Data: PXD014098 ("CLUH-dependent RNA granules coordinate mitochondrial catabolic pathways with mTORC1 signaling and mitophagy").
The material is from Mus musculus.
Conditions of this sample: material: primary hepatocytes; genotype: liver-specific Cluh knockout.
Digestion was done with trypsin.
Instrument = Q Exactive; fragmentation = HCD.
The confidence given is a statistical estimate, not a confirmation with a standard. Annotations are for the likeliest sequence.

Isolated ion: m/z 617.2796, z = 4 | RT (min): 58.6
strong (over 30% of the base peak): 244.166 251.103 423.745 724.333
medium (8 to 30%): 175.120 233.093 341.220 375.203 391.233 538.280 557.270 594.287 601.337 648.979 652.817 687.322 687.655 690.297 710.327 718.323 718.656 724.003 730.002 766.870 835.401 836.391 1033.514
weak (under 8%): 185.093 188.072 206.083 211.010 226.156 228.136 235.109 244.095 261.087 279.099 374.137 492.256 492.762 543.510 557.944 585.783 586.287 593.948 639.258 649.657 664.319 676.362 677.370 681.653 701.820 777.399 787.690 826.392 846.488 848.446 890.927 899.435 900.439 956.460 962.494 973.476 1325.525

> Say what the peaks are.
175.120 y1, 846.488 y6, 423.745 y6²⁺, 538.280 y8²⁺, 652.817 y10²⁺, 710.327 y11²⁺, 766.870 y12²⁺, 835.401 y13²⁺, 557.270 y13³⁺, 899.435 y14²⁺, 648.979 y15³⁺, 687.322 y16³⁺, 730.002 y17³⁺, 279.099 b2, 701.820 y11-NH3²⁺, 826.392 y13-H2O²⁺, 890.927 y14-NH3²⁺, 261.087 b2-H2O, 251.103 a2, 244.095 QD internal, 687.655 y16³⁺ 13C

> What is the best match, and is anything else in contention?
{"DYQDFQHLDNDNDHHQLRR": "99%"}

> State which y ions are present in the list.
y1, y6, y8, y10, y11, y12, y13, y14, y15, y16 and y17.

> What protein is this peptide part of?
Asialoglycoprotein receptor 1 (Asgr1, P34927), residues 4 to 22.

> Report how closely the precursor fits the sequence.
We calculate m/z 617.2787, so the error is +1.5 ppm.